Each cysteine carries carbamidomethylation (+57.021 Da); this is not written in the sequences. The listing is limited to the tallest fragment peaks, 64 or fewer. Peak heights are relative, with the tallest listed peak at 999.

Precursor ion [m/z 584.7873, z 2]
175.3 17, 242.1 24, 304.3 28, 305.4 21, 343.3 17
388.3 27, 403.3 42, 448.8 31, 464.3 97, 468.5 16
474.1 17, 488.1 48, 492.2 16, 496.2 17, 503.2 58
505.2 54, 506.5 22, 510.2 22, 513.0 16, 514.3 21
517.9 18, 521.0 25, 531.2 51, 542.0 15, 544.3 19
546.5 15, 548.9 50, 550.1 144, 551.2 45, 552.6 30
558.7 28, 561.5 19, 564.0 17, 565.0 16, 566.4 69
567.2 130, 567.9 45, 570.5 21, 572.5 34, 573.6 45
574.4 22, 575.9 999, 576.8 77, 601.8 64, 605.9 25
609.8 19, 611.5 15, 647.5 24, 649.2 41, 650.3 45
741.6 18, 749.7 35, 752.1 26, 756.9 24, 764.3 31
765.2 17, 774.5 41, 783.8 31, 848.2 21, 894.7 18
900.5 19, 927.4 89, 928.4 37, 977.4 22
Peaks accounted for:
403.3,y3 +VER
550.1,y4 +M(ox)
649.2,y5 +V
764.3,y6 +D
927.4,y7 +Y
464.3,y7^2
242.1,b2 +QL
503.2,b4-NH3
848.2,b7-NH3
977.4,b8-NH3
575.9,precursor-H2O^2
551.2,y4+i
765.2,y6+i
928.4,y7+i
Possible sequences:
1. QLYDVM(ox)VER: 99%
PTMs: oxidation on M6; Molecular formula: C50H81N13O17S; Monoisotopic mass: 1167.5594 Da; Intensity explained: 52%; Cleavages seen: 5 of 8; Protein: DUF3119 family protein (KP509_24G033100, A0A8T2RVD0); Stretches of unproven order: Q1-L2, V7-R9

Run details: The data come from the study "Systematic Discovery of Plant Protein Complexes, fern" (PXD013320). This one is from Ceratopteris richardii. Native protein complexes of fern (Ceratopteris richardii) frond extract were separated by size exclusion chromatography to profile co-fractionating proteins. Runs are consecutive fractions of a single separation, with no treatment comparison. Conditions of this sample: run type: fraction series; material: frond extract; extract: native extract, size exclusion chromatography. Protein digestion was performed with trypsin. Instrument = Orbitrap Fusion. MS2 resolution: low (0.5 m/z tolerance).